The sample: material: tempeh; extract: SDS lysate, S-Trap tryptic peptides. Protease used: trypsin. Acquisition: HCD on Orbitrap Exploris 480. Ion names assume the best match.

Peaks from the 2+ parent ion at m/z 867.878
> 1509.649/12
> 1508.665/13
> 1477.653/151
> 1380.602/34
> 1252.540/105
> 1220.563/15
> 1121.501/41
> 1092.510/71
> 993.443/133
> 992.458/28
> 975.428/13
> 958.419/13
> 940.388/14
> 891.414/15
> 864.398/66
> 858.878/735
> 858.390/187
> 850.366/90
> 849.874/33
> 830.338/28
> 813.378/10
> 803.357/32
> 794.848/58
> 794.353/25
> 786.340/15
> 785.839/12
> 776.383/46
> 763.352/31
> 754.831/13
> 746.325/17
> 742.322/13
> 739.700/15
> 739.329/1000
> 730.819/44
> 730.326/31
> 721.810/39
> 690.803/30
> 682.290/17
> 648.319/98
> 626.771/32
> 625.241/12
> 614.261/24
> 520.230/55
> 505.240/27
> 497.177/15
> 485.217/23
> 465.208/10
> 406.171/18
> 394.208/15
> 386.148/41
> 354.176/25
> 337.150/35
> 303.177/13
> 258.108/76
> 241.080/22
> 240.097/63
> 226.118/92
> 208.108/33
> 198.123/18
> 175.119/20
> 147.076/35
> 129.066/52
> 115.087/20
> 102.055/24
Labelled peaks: 175.12 y1 +R, 303.18 y2 +Q, 520.23 y4 +GC(cam), 648.32 y5 +K, 763.35 y6 +D, 864.40 y7 +T, 993.44 y8 +E, 1092.51 y9 +V, 1252.54 y10 +C(cam), 626.77 y10++, 1380.60 y11 +Q, 690.80 y11++, 1477.65 y12 +P, 739.33 y12++, 803.36 y13++ +Q, 258.11 b2 +EQ, 742.32 b6, 746.33 y6-NH3, 975.43 y8-H2O, 682.29 y11-NH3++, 730.33 y12-H2O++, 730.82 y12-NH3++, 794.35 y13-H2O++, 794.85 y13-NH3++, 240.10 b2-H2O, 241.08 b2-NH3, 337.15 b3-H2O, 465.21 b4-H2O, 625.24 b5-H2O, 102.06 a1, 858.88 parent-H2O++, 198.12 int. QP-CO, 226.12 int. QP, 354.18 int. QPQ, 386.15 int. PQC(cam), 485.22 int. PQC(cam)V, 614.26 int. PQC(cam)VE
Call: EQPQC(cam)VETDKGC(cam)QR (confidence 99%)
PTMs: carbamidomethylation on C5 and carbamidomethylation on C12
Calculated mass: 1733.7461 Da
Share of listed intensity explained: 79%
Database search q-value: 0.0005
Measured neutral mass: 1733.741 Da
Specificity: one end was not made by the enzyme